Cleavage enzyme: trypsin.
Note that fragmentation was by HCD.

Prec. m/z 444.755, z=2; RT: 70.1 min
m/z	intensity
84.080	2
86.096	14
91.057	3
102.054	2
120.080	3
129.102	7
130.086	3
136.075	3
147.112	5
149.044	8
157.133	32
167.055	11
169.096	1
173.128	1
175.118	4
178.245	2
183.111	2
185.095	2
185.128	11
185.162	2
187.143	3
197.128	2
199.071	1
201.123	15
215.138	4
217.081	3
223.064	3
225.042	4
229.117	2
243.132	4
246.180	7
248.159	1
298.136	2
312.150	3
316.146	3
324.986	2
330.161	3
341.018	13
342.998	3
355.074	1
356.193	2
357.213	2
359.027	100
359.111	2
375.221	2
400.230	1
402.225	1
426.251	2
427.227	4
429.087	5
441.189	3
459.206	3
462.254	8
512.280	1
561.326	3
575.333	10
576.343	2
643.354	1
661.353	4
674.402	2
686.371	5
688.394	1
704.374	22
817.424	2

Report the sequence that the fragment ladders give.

The precursor, m/z 444.755 with charge state 2+, has neutral mass 887.495 Da.

y-ion ladder, read starting at the C-terminus, from H2O plus a proton (19.018):
y1 147.112: +128.094 = K
y2 246.180: +99.068 = V
y3 375.221: +129.041 = E
y4 462.254: +87.033 = S
y5 575.333: +113.079 = L/I
y6 704.374: +129.041 = E
Subtract the last y ion from the whole peptide (MH+): 184.13 = a mass that would fit A + L/I

That gives <184.13>ELSEVK; these steps do not settle the rest. Mass does not tell L from I, so L stands for either.

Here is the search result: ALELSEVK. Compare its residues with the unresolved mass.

- AL: calculated 184.121, observed 184.13
Peptide mass: 887.496 Da (calculated).

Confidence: firm
Annotated peaks: 147.112 -> y1, 246.180 -> y2, 375.221 -> y3, 462.254 -> y4, 575.333 -> y5, 704.374 -> y6, 185.128 -> b2, 129.102 -> y1-H2O, 130.086 -> y1-NH3, 357.213 -> y3-H2O, 686.371 -> y6-H2O, 400.230 -> y7-H2O 2+, 157.133 -> a2, 298.136 -> internal SEV-H2O, 316.146 -> internal SEV, 459.206 -> internal ELSE, 84.080 -> imm K-NH3, 86.096 -> imm L/I, 102.054 -> imm E